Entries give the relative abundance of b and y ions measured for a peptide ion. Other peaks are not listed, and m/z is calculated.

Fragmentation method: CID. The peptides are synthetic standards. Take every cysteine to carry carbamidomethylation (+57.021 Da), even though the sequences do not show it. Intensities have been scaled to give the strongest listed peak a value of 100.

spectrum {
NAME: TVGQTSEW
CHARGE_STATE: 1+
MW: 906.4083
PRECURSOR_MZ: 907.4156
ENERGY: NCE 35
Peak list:
386.203, 19% b4+
421.172, 5% y3+
487.251, 19% b5+
522.219, 22% y4+
574.283, 12% b6+
650.278, 29% y5+
703.326, 100% b7+
707.299, 93% y6+
806.368, 3% y7+
}

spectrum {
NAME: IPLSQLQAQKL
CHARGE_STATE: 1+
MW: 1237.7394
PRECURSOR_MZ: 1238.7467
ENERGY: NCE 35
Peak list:
411.260, 1% b4+
459.293, 3% y4+
539.319, 14% b5+
587.351, 7% y5+
652.403, 10% b6+
700.435, 13% y6+
780.461, 34% b7+
828.494, 4% y7+
851.499, 42% b8+
915.526, 25% y8+
979.557, 89% b9+
1028.610, 9% y9+
1107.652, 100% b10+
1125.663, 27% y10+
}

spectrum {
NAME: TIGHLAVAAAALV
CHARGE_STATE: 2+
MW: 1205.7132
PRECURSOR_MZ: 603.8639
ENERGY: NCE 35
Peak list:
231.170, 5% y2+
302.207, 1% y3+
373.245, 3% y4+
444.282, 2% y5+
453.264, 15% b10++
488.782, 79% b11++
496.798, 1% y11++
515.319, 2% y6+
545.324, 100% b12++
692.409, 4% b7+
763.446, 3% b8+
834.483, 6% b9+
905.520, 8% b10+
976.557, 23% b11+
1089.641, 1% b12+
}

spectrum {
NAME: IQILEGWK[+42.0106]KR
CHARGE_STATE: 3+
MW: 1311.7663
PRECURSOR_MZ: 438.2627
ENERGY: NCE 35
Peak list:
242.150, 13% b2+
355.234, 2% b3+
358.714, 4% y5++
423.235, 2% y6++
479.777, 12% y7++
536.319, 100% y8++
600.348, 18% y9++
}

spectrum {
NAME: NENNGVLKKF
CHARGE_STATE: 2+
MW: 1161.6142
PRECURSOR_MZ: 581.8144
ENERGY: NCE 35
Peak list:
166.086, 5% y1+
244.093, 14% b2+
294.181, 33% y2+
317.718, 5% y5++
358.136, 2% b3+
403.250, 5% y7++
422.276, 28% y3+
435.227, 7% b8++
460.272, 40% y8++
472.179, 5% b4+
499.275, 100% b9++
524.793, 16% y9++
529.200, 19% b5+
535.360, 26% y4+
628.269, 7% b6+
691.450, 14% y6+
741.353, 12% b7+
805.493, 14% y7+
869.448, 19% b8+
919.536, 28% y8+
997.543, 5% b9+
}

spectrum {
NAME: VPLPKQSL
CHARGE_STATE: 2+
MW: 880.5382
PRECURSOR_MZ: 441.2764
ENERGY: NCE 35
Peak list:
197.128, 14% b2+
219.134, 2% y2+
286.674, 1% y5++
310.213, 16% b3+
343.216, 15% y6++
375.729, 4% b7++
391.742, 100% y7++
475.287, 2% y4+
535.360, 1% b5+
572.340, 57% y5+
663.419, 2% b6+
685.424, 22% y6+
750.451, 3% b7+
782.477, 8% y7+
}

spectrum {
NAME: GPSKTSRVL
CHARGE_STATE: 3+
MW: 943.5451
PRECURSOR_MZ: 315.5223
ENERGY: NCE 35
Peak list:
132.102, 2% y1+
155.081, 8% b2+
236.132, 1% b5++
237.655, 3% y4++
279.648, 4% b6++
288.179, 3% y5++
352.227, 2% y6++
357.698, 2% b7++
370.208, 2% b4+
387.271, 20% y3+
395.743, 100% y7++
407.233, 5% b8++
444.269, 8% y8++
474.303, 4% y4+
575.351, 4% y5+
}

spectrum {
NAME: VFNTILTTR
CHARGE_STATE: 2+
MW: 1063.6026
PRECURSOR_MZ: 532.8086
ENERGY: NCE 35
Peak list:
175.119, 15% y1+
276.167, 24% y2+
361.187, 52% b3+
377.214, 76% y3+
409.740, 3% y7++
462.235, 64% b4+
483.274, 8% y8++
490.298, 100% y4+
575.319, 29% b5+
603.382, 42% y5+
688.403, 35% b6+
704.430, 76% y6+
789.451, 21% b7+
890.498, 5% b8+
}